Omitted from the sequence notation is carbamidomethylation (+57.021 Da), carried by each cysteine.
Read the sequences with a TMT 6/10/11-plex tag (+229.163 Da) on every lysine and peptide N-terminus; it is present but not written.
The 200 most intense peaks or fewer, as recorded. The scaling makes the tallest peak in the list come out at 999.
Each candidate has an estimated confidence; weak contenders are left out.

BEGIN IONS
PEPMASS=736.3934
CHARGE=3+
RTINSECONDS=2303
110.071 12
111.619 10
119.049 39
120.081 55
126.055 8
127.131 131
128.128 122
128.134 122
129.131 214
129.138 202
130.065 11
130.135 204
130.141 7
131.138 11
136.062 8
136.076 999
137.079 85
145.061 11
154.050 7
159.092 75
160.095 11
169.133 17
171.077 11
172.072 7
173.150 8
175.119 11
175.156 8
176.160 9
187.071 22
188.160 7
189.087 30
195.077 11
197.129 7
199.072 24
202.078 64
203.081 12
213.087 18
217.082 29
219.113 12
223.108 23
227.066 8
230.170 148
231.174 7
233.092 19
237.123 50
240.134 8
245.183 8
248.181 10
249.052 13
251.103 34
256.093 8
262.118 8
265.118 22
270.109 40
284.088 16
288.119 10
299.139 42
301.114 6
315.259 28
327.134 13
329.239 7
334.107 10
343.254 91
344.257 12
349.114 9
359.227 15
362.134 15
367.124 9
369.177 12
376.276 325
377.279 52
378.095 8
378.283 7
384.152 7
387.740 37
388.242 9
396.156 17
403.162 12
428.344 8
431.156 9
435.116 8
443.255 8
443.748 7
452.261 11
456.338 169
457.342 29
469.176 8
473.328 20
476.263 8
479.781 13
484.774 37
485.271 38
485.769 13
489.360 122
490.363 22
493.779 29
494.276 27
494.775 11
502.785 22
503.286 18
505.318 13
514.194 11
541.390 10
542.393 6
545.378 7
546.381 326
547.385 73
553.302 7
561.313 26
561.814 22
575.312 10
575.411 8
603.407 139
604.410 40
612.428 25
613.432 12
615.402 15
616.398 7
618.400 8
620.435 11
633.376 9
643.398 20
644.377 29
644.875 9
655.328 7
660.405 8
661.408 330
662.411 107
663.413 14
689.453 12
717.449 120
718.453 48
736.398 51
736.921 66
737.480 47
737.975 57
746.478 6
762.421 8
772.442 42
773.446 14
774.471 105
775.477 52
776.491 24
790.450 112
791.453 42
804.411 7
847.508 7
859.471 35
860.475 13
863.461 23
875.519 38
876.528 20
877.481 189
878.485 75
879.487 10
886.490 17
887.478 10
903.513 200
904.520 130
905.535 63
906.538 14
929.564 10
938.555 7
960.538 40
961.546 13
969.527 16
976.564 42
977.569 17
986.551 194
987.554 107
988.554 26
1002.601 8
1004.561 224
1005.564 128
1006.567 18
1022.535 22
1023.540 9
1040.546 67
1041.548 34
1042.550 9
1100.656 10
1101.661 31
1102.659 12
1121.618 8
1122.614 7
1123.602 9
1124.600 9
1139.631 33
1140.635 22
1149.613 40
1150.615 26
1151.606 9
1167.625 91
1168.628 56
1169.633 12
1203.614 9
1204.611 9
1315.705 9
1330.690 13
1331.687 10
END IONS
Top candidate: ILFNGETYYSEN[+0.9840]GLK (confidence 0.99)
Modified residues: deamidation on N12 | Elemental formula: C96[13C]8H157N19[15N]2O31 | Theoretical neutral mass: 2206.1563 Da | Error: +0.9 ppm | Observed mass: 2206.158 Da | Residues whose order the peaks leave open: none
Ion assignments: 120.081 [imm. F], 127.131 [tag reporter], 128.128 [tag reporter], 128.134 [tag reporter], 129.131 [tag reporter], 129.138 [tag reporter], 130.135 [tag reporter], 130.141 [tag reporter], 131.138 [tag reporter], 136.076 [imm. Y], 137.079 [imm. Y 13C], 172.072 [NG internal], 187.071 [GE internal], 189.087 [SE-CO internal], 199.072 [SE-H2O internal], 217.082 [SE internal], 223.108 [YS-CO internal], 230.170 [tag ion], 231.174 [tag ion 13C], 233.092 [YS-H2O internal], 237.123 [TY-CO internal], 245.183 [y2++], 251.103 [YS internal], 262.118 [FN internal], 265.118 [TY internal], 270.109 [GET-H2O internal], 288.119 [GET internal], 299.139 [YY-CO internal], 301.114 [NGE internal], 315.259 [a1], 327.134 [YY internal], 343.254 [b1], 344.257 [b1 13C], 376.276 [y1], 377.279 [y1 13C], 378.283 [y1 13C2], 428.344 [a2], 456.338 [b2], 457.342 [b2 13C], 489.360 [y2], 490.363 [y2 13C], 546.381 [y3], 547.385 [y3 13C], 575.411 [a3], 603.407 [b3], 604.410 [b3 13C], 643.398 [y4-H2O], 644.377 [y4-NH3], 661.408 [y4], 662.411 [y4 13C], 663.413 [y4 13C2], 689.453 [a4], 717.449 [b4], 718.453 [b4 13C], 746.478 [a5], 772.442 [y5-H2O], 773.446 [y5-H2O 13C], 774.471 [b5], 775.477 [b5 13C], 790.450 [y5], 791.453 [y5 13C], 859.471 [y6-H2O], 860.475 [y6-H2O 13C], 875.519 [a6], 876.528 [a6 13C], 877.481 [y6], 878.485 [y6 13C], 879.487 [y6 13C2], 886.490 [b6-NH3], 903.513 [b6], 904.520 [b6 13C], 976.564 [a7], 977.569 [a7 13C], 986.551 [b7-H2O], 987.554 [b7-H2O 13C], 988.554 [b7-H2O 13C2], 1004.561 [b7], 1005.564 [b7 13C], 1006.567 [b7 13C2], 1022.535 [y7-H2O], 1023.540 [y7-H2O 13C], 1040.546 [y7], 1041.548 [y7 13C], 1042.550 [y7 13C2], 1139.631 [a8], 1140.635 [a8 13C], 1149.613 [b8-H2O], 1150.615 [b8-H2O 13C], 1167.625 [b8], 1168.628 [b8 13C], 1169.633 [b8 13C2], 1203.614 [y8], 1204.611 [y8 13C], 1330.690 [b9], 1331.687 [b9 13C]

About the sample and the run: Sample: Chryseobacterium sp. P567. enzyme=trypsin. Mass spectrometer Orbitrap Exploris 480, fragmentation HCD.